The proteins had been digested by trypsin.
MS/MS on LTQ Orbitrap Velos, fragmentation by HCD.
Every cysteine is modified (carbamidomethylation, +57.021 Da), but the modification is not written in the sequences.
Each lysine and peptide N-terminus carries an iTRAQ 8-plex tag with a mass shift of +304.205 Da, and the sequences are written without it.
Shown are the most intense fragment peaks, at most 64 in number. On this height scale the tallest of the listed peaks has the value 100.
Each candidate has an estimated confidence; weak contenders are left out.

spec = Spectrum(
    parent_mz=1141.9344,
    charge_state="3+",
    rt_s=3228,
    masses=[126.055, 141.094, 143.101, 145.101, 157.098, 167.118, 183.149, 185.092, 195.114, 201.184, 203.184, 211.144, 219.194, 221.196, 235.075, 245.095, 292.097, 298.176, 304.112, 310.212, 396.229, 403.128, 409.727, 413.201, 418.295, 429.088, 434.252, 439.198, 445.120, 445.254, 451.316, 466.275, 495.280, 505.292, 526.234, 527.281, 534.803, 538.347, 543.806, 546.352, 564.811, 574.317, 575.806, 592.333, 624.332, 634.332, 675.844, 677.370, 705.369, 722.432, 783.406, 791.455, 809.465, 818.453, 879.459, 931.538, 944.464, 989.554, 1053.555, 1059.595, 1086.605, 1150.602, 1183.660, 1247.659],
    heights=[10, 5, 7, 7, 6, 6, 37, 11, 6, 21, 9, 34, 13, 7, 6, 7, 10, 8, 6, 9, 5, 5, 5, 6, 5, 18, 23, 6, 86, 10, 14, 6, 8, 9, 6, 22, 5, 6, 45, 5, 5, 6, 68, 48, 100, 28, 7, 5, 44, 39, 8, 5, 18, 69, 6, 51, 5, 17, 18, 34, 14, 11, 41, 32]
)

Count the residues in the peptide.
27 residues in total.

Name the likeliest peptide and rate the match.
EAEALLQSM(ox)GLTTDSPIVPPPM(ox)SPSSK
How sure: confident

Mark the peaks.
451.316 y1; 538.347 y2; 722.432 y4; 809.465 y5; 1053.555 y7; 527.281 y7++; 1150.602 y8; 575.806 y8++; 1247.659 y9; 624.332 y9++; 434.252 b1; 505.292 b2; 634.332 b3; 705.369 b4; 818.453 b5; 931.538 b6; 1059.595 b7; 791.455 y5-H2O; 396.229 y5-H2O++; 989.554 y7-CH4SO; 495.280 y7-CH4SO++; 1086.605 y8-CH4SO; 543.806 y8-CH4SO++; 1183.660 y9-CH4SO; 592.333 y9-CH4SO++; 677.370 a4; 157.098 internal SP-CO; 167.118 internal PP-CO; 183.149 internal PI-CO; 185.092 internal SP; 195.114 internal PP; 211.144 internal PI; 235.075 internal SM(ox); 245.095 internal PM(ox); 292.097 internal SM(ox)G; 298.176 internal SPI; 304.112 internal TDS; 310.212 internal PIV; 413.201 internal DSPI; 439.198 internal PPPM(ox); 526.234 internal PPPM(ox)S